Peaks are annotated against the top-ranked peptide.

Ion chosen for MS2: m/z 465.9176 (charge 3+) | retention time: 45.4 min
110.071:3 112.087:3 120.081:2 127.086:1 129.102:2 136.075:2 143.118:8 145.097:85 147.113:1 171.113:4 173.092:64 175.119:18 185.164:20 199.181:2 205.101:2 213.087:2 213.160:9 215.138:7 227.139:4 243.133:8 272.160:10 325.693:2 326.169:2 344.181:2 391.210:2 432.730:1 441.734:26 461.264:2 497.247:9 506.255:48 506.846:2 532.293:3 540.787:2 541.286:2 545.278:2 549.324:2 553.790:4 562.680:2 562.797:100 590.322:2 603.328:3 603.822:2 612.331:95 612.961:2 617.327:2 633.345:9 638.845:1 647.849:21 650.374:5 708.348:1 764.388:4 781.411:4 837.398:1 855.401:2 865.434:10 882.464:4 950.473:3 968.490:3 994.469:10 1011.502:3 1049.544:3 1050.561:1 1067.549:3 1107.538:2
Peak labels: 175.119 = y(1) +R | 549.324 = y(4) +AFR | 650.374 = y(5) +T | 325.693 = y(5)++ | 781.411 = y(6) +M | 391.210 = y(6)++ | 882.464 = y(7) +T | 441.734 = y(7)++ | 1011.502 = y(8) +E | 506.255 = y(8)++ | 562.797 = y(9)++ +L | 612.331 = y(10)++ +V | 647.849 = y(11)++ +A | 173.092 = b(2) +TA | 272.160 = b(3) +V | 461.264 = y(3)-NH3 | 532.293 = y(4)-NH3 | 633.345 = y(5)-NH3 | 764.388 = y(6)-NH3 | 865.434 = y(7)-NH3 | 432.730 = y(7)-H2O++ | 994.469 = y(8)-NH3 | 497.247 = y(8)-H2O++ | 553.790 = y(9)-H2O++ | 603.328 = y(10)-H2O++ | 603.822 = y(10)-NH3++ | 638.845 = y(11)-H2O++ | 145.097 = a(2) | 143.118 = AV-CO internal | 171.113 = AV internal | 185.164 = VL-CO internal | 213.160 = VL internal | 215.138 = LE-CO internal | 243.133 = LE internal | 326.169 = LET-H2O internal | 344.181 = LET internal | 112.087 = imm R-NH3 | 120.081 = imm F
Match: TAVLETMTAFRR
P(correct): 99%
Elemental formula: C60H102N18O18S | Precursor error: -2.2 ppm | Explained intensity: 92% | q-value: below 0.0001 | Protein match: Delta-aminolevulinic acid dehydratase (Alad, P10518) | Order not shown by the fragments: A9-R11

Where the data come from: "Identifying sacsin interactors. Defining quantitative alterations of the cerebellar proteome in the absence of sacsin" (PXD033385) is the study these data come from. Species in the dataset: Homo sapiens and Mus musculus. Cleaved with trypsin. Precursors were fragmented using HCD.